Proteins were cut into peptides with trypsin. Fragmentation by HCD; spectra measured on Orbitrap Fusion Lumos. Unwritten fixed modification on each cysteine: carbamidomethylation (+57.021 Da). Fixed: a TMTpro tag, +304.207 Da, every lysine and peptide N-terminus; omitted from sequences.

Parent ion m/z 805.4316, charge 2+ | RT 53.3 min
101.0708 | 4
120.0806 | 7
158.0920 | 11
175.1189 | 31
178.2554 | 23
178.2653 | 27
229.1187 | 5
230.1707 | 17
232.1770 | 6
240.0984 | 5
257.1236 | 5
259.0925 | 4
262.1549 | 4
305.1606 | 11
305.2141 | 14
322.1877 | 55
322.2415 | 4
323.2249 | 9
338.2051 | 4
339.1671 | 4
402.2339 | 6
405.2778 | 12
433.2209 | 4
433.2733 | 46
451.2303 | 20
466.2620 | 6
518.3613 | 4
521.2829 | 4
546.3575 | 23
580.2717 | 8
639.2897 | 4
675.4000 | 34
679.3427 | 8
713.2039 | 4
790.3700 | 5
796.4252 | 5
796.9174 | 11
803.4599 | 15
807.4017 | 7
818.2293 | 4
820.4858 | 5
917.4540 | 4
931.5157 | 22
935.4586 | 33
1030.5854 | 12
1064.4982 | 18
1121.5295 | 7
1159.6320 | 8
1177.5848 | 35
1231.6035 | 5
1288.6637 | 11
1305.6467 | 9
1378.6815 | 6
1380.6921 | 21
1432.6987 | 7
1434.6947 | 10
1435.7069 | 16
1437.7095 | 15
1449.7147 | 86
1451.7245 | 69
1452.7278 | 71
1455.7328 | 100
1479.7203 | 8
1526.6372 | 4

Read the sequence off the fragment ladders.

The precursor ion (m/z 805.4316, charge 2+) has a neutral mass of 1608.849 Da.

y series (read from the C-terminus; start 19.018, water plus a proton):
y1 175.1189: +156.1011 = R
y2 322.1877: +147.0688 = F
y3 451.2303: +129.0426 = E
y4 580.2717: +129.0414 = E
y5 679.3427: +99.0710 = V
y6 807.4017: +128.0590 = Q
y7 935.4586: +128.0569 = Q
y8 1064.4982: +129.0396 = E
y9 1177.5848: +113.0866 = L/I
Between the last y ion and the whole peptide (MH+): 432.27 = Q with the terminal +304.21

b series, read from the N-terminus, starting from a proton (1.007):
b1 433.2733: +432.2660 = Q with the terminal +304.21
b2 546.3575: +113.0842 = L/I
b3 675.4000: +129.0425 = E
b4 803.4599: +128.0599 = Q
b5 931.5157: +128.0558 = Q
b6 1030.5854: +99.0697 = V
b7 1159.6320: +129.0466 = E
b8 1288.6637: +129.0317 = E
How far from the last b ion to MH+ minus water? 303.18 = a gap consistent with F + R

The peptide comes out as QLEQQVEEFR, calculated mass 1608.843 Da. The masses do not tell L from I, so that choice is not read from the ladders.

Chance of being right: 99%
Ion assignments: 175.12 is y1; 322.19 is y2; 451.23 is y3; 580.27 is y4; 679.34 is y5; 807.40 is y6; 935.46 is y7; 1064.50 is y8; 1177.58 is y9; 433.27 is b1; 546.36 is b2; 675.40 is b3; 803.46 is b4; 931.52 is b5; 1030.59 is b6; 1159.63 is b7; 1288.66 is b8; 158.09 is y1-NH3; 305.16 is y2-NH3; 433.22 is y3-H2O; 790.37 is y6-NH3; 917.45 is y7-H2O; 405.28 is a1; 518.36 is a2; 796.43 is parent-H2O++; 796.92 is parent-NH3++; 229.12 is int VE; 257.12 is int QQ; 259.09 is int EE; 101.07 is imm. Q; 120.08 is imm. F; 305.21 is tag ion